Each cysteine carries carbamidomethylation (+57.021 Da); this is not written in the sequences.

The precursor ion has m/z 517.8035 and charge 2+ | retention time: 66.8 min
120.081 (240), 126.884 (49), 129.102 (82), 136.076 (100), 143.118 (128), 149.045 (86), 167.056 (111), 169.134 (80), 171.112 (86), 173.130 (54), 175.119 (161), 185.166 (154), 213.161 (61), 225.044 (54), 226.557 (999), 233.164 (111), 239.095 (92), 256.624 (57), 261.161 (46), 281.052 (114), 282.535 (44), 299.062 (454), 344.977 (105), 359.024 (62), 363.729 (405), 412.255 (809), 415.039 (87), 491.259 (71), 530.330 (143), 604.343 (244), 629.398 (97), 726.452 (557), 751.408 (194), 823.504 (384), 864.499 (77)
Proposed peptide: GILFLTTNR [very high, 99%]
Modifications: none
Theoretical neutral mass: 1033.5920 Da
Mass error: +0.4 ppm
Explained intensity: 18%
Bond coverage: 5 of 8
Measured neutral mass: 1033.592 Da
Residues the ladder does not order: G1-I2, T6-N8
Labelled peaks: 175.119 y1+; 491.259 y4+; 604.343 y5+; 751.408 y6+; 864.499 y7+; 171.112 b2+; 143.118 a2+; 120.081 F immonium

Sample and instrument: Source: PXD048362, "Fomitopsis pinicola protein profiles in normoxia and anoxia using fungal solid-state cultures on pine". The biological material was derived from Fomitopsis pinicola. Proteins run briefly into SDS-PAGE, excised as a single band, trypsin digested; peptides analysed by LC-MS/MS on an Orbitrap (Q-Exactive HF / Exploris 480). Peptides were produced with trypsin as the protease. Instrument of acquisition: Orbitrap Exploris 480.